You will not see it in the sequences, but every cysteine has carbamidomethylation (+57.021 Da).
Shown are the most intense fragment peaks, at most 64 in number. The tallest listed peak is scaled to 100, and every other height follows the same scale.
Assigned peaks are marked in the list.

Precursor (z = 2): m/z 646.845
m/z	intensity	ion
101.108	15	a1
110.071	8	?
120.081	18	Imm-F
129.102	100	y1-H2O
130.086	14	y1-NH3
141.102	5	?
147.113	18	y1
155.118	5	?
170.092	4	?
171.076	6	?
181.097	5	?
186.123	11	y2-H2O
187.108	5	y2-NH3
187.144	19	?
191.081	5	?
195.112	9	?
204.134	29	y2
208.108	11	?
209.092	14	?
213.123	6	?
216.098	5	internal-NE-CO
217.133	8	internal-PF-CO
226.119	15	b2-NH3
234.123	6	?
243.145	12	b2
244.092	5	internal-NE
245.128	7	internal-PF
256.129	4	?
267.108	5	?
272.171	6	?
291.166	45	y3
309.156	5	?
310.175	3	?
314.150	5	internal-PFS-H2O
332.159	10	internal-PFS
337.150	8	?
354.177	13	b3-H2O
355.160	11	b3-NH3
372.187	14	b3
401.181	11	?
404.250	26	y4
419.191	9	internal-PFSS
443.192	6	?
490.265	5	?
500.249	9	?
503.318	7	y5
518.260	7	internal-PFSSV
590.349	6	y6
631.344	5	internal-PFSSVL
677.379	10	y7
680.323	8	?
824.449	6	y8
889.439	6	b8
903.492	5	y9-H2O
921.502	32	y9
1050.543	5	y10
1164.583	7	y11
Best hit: KNEPFSSVLSGK 99%
Modified residues: none
Elemental formula: C57H93N15O19
Intensity explained: 74%
Bonds covered: 11 of 11
Species: Mus musculus
Measured neutral mass: 1291.675 Da
Order taken from the database: none

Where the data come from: Sample: Mus musculus. Citrated plasma diluted, heparin affinity chromatography, 2 M NaCl eluate adsorbed on StrataClean beads, on-bead trypsin digestion, yeast enolase spike; nanoLC C18 2 h gradient, Q Exactive top10 data-dependent acquisition, Top3 label-free quantification. Recorded for this sample: strain: CD1; material: plasma; extract: heparin-bound fraction; health: normal pancreas. Protein digestion was performed with trypsin. Measured on Q Exactive.